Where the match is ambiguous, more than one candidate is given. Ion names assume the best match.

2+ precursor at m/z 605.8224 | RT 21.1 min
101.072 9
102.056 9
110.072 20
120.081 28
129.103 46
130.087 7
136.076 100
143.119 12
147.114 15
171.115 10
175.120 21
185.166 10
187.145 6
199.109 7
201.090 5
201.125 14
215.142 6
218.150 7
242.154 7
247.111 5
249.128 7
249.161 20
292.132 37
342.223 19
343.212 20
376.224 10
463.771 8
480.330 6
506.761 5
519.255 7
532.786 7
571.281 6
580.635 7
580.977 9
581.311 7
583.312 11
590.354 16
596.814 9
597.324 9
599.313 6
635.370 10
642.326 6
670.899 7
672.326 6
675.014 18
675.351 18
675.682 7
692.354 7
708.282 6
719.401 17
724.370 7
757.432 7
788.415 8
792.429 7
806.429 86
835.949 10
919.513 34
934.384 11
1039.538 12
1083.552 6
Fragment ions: 147.114 = y1 | 218.150 = y2 | 376.224 = y4 | 590.354 = y6 | 719.401 = y7 | 806.429 = y8 | 919.513 = y9 | 292.132 = b3 | 129.103 = y1-H2O | 130.087 = y1-NH3 | 201.125 = y2-NH3 | 788.415 = y8-H2O | 532.786 = y10-H2O(2+) | 101.072 = a2 | 596.814 = prec-H2O(2+) | 187.145 = TL-CO internal | 215.142 = TL internal | 102.056 = immonium E | 136.076 = immonium Y
Peptide candidates:
1. GAYLSETLSAAK (prob. 99%)
Theoretical neutral mass: 1209.6241 Da; Precursor mass error: +5.1 ppm; Bond coverage: 7 of 11; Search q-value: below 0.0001; Taxon: Acididesulfobacillus acetoxydans; Precursor neutral mass: 1209.630 Da; Residues whose order the peaks leave open: G1-Y3, T7-L8, S9-A10

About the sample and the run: Sample species: Acididesulfobacillus acetoxydans. Proteolysis was carried out with trypsin. Measured on Orbitrap Exploris 480 (HCD).